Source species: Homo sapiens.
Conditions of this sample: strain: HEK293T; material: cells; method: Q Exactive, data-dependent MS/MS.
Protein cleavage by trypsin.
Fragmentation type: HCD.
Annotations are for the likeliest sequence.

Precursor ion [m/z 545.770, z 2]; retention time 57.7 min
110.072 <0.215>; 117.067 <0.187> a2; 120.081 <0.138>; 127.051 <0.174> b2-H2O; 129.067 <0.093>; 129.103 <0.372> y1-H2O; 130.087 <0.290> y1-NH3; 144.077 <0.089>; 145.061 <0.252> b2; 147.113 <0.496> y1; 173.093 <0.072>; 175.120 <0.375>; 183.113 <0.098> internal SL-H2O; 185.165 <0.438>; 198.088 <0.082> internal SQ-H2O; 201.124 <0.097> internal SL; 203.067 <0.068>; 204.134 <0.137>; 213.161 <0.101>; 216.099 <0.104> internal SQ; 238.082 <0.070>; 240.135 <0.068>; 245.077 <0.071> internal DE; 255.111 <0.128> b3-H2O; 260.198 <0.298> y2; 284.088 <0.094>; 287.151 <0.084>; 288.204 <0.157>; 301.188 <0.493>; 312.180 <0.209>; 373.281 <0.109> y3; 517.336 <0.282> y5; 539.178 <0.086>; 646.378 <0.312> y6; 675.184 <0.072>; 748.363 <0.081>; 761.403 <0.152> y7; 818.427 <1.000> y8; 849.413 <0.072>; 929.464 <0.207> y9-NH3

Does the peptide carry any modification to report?
No, there is none to report.

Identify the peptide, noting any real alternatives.
1. GSQGDEGSLLK: fairly confident, 90%

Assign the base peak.
The m/z 818.427 peak is y8, meaning the last 8 residues (GDEGSLLK), charge 1+.

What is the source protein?
WD repeat-containing protein 62 (WDR62, O43379), residues 668 to 678.

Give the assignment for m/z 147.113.
For m/z 147.113, the assignment is y1: the last residue (K), charge 1+.